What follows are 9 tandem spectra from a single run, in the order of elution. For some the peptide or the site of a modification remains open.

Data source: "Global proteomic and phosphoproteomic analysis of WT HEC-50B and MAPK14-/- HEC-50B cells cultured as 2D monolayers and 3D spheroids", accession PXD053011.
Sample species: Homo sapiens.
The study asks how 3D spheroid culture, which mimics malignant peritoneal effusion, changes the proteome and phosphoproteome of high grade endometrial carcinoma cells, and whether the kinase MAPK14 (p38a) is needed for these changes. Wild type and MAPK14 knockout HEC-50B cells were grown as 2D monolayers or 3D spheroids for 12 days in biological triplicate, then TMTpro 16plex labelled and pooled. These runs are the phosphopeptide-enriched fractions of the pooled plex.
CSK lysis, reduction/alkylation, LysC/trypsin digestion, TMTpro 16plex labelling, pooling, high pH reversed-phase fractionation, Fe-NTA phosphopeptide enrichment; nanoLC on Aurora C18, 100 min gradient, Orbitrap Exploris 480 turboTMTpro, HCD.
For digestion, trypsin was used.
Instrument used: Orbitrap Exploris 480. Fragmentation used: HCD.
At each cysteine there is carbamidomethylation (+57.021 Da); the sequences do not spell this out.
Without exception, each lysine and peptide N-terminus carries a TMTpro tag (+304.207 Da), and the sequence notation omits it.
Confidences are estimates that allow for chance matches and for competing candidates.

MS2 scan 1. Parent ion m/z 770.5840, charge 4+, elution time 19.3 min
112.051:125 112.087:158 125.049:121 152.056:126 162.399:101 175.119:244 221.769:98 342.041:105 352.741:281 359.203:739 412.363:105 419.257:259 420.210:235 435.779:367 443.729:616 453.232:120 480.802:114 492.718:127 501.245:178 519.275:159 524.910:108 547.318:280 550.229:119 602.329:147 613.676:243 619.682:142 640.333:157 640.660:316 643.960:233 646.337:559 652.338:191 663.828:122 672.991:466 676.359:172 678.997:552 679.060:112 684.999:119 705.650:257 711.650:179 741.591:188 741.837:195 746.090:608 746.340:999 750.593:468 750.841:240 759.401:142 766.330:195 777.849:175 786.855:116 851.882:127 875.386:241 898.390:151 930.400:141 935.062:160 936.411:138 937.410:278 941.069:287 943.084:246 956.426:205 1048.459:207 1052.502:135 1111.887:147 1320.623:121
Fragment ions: 175.12 is y_1; 359.20 is y_3; 492.72 is y_8(2+); 550.23 is y_9(2+); 419.26 is b_1; 547.32 is b_2; 676.36 is b_3; 1048.46 is b_16(2+); 443.73 is y_8-H3PO4(2+); 501.25 is y_9-H3PO4(2+); 746.09 is prec-H3PO4(4+); 766.33 is prec-NH3(4+); 112.09 is imm R-NH3; 746.34 is prec-H3PO4(4+) 13C
Peptide: NQESSSDEQTPSRDDDSQSRS(+79.97)PSR
Probability: 75%
Competing matches: NQESSSDEQTPSRDDDSQS(+79.97)RSPSR, probability 10%
Neutral mass: 3078.307 Da

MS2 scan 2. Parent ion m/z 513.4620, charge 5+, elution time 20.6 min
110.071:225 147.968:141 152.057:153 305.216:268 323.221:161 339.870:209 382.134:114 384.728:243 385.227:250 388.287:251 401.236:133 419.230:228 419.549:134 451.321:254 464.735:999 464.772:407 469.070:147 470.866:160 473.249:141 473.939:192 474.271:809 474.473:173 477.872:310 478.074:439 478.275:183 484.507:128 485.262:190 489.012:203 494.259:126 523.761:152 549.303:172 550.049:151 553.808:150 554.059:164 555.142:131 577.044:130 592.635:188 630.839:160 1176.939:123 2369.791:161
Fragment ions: none
Peptide: no confident match
Neutral mass: 2562.274 Da

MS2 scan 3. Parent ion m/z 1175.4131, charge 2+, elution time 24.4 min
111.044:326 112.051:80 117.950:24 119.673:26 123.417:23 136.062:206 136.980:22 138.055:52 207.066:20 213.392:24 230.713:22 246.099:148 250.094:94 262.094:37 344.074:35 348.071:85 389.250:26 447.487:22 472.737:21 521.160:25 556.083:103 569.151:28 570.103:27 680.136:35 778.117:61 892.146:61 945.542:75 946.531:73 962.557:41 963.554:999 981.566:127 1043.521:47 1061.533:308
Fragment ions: none
Peptide: not identified
Neutral mass: 2348.812 Da

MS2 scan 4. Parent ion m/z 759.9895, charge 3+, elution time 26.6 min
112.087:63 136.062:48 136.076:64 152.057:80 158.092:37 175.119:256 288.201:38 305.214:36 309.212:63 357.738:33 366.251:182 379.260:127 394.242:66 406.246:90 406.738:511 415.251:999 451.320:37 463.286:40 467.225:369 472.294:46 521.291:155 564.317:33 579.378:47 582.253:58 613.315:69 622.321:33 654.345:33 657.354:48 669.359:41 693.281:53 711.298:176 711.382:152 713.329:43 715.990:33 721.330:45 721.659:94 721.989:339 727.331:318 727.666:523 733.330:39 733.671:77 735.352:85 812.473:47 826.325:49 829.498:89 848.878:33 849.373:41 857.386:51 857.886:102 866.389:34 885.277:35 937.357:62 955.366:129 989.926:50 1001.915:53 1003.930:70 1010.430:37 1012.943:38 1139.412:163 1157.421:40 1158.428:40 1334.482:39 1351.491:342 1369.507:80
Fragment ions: none
Peptide: no peptide assigned
Neutral mass: 2276.947 Da

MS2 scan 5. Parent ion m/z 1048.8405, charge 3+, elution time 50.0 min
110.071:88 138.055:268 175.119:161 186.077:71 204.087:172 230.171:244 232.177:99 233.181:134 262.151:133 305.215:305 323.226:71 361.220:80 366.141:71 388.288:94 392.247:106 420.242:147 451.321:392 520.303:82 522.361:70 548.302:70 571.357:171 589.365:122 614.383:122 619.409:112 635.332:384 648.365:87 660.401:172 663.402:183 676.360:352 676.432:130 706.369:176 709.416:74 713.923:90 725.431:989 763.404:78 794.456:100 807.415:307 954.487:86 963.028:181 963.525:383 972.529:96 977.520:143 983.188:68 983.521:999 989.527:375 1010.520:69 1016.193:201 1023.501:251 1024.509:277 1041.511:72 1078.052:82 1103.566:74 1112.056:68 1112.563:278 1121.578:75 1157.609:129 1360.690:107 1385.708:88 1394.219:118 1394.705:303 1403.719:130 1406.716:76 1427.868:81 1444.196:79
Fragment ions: 451.32 is y_1; 794.46 is y_4; 954.49 is y_5; 420.24 is b_1; 972.53 is y_11-H3PO4(2+); 392.25 is a_1; 1016.19 is prec-H3PO4(3+); 305.22 is tag ion
Peptide: DDLLY(+79.97)VNKS(+79.97)PNYCVEDK
Probability: 40%
Competing matches: DDLLY(+79.97)VNKSPNY(+79.97)CVEDK, probability 10%
Neutral mass: 3143.500 Da

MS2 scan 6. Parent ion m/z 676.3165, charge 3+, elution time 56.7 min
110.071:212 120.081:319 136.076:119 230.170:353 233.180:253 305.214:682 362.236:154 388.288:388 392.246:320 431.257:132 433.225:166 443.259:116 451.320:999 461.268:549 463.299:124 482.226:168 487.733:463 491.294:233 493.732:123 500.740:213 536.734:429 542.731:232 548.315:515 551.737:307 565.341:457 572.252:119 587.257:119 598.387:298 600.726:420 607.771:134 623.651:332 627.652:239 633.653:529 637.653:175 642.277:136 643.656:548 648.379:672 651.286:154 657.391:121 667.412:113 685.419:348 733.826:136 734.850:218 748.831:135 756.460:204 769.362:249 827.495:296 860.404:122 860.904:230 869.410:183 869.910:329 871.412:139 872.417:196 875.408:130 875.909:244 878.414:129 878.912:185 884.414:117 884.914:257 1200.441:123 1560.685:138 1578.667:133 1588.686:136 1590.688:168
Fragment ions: none
Peptide: no reliable match
Neutral mass: 2025.928 Da

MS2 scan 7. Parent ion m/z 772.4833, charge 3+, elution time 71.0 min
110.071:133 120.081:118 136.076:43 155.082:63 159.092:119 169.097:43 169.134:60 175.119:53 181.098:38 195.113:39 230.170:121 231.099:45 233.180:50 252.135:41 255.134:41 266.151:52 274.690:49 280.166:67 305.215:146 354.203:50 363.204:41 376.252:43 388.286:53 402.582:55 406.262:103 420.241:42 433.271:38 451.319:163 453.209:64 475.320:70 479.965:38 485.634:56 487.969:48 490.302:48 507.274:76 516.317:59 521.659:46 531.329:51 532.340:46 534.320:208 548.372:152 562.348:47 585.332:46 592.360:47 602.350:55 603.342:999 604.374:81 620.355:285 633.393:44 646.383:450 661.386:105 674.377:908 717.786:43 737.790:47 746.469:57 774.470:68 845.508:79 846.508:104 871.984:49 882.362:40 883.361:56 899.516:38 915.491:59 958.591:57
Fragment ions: none
Peptide: no peptide assigned
Neutral mass: 2314.428 Da

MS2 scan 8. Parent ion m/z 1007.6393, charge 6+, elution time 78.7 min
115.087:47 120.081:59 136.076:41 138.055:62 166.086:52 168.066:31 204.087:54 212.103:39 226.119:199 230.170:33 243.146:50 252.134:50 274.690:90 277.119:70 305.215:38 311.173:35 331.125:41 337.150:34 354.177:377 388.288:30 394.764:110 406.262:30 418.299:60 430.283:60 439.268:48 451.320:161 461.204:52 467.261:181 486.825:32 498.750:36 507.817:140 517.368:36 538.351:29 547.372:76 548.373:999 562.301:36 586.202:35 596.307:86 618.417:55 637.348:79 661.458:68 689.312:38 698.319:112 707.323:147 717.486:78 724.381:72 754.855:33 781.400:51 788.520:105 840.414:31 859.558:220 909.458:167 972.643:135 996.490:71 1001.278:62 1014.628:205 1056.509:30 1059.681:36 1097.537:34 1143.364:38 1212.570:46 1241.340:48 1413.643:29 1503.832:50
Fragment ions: none
Peptide: not identified
Neutral mass: 6039.792 Da

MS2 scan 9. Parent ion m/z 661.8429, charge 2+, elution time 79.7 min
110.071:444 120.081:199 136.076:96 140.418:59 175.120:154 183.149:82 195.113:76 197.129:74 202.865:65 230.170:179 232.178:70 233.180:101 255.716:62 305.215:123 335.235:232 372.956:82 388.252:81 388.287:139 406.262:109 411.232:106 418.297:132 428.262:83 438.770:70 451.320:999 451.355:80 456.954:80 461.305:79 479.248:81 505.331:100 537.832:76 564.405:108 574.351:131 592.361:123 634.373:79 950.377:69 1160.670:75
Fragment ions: none
Peptide: unknown
Neutral mass: 1321.671 Da